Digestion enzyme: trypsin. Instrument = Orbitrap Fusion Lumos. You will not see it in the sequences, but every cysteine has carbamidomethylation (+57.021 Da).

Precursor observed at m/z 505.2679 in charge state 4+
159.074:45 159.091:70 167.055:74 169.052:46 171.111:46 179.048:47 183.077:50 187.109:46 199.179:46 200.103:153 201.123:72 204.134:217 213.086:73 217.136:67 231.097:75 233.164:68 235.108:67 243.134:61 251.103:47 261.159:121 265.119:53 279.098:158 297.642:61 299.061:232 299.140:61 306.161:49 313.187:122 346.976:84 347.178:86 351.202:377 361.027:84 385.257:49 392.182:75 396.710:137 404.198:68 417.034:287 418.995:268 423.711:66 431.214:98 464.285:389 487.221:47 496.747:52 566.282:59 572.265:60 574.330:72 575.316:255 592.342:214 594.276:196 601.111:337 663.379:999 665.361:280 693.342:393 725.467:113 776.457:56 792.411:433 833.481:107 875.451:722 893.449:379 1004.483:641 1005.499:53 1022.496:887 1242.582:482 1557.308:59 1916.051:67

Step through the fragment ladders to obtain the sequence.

Taking the precursor at m/z 505.2679 with its charge of 4+, we get a neutral mass of 2017.042 Da.

Stepping through the y ions from the C-terminus, beginning from water plus a proton (19.018):
y2 204.134: +185.116 = tentatively G + K, order unknown
y3 351.202: +147.068 = F
y4 464.285: +113.083 = L/I
y5 592.342: +128.057 = Q
y6 663.379: +71.037 = A
y7 776.457: +113.078 = L/I
y8 833.481: +57.024 = G
Step from the last y ion to MH+: 1184.57 = a gap, not read here

b series, read from the N-terminus, beginning at a proton (1.007):
b 431.214: +430.207 = a gap, not read here
b 594.276: +163.062 = Y
b 693.342: +99.066 = V
b 792.411: +99.069 = V
b 893.449: +101.038 = T
b 1022.496: +129.047 = E
b 1242.582: +220.086 = tentatively G + Y, order unknown

Given the precursor mass, the b ion at 1022.496 and the y ion at 833.481 break bonds that are 163.08 apart: Y

That gives [430.207]YVVTEYGLAQLF[185.116]; these steps do not settle the rest. I and L are not distinguished.

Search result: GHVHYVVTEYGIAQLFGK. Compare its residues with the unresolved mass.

430.207 Da is GHVH, whose residues add up to 430.208.
185.116 Da is GK, whose residues add up to 185.116.
Whole peptide: calculated 2017.042 Da, measured 2017.042.

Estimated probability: 0.99
Peaks accounted for:
* 204.134 = y2
* 351.202 = y3
* 464.285 = y4
* 592.342 = y5
* 663.379 = y6
* 776.457 = y7
* 833.481 = y8
* 431.214 = b4
* 594.276 = b5
* 297.642 = b5²⁺
* 693.342 = b6
* 347.178 = b6²⁺
* 792.411 = b7
* 396.710 = b7²⁺
* 893.449 = b8
* 1022.496 = b9
* 1242.582 = b11
* 187.109 = y2-NH3
* 575.316 = y5-NH3
* 875.451 = b8-H2O
* 1004.483 = b9-H2O
* 566.282 = a5
* 171.111 = internal GI
* 200.103 = internal AQ
* 201.123 = internal VT
* 213.086 = internal TE-H2O
* 231.097 = internal TE
* 233.164 = internal LF-CO
* 261.159 = internal LF
* 313.187 = internal IAQ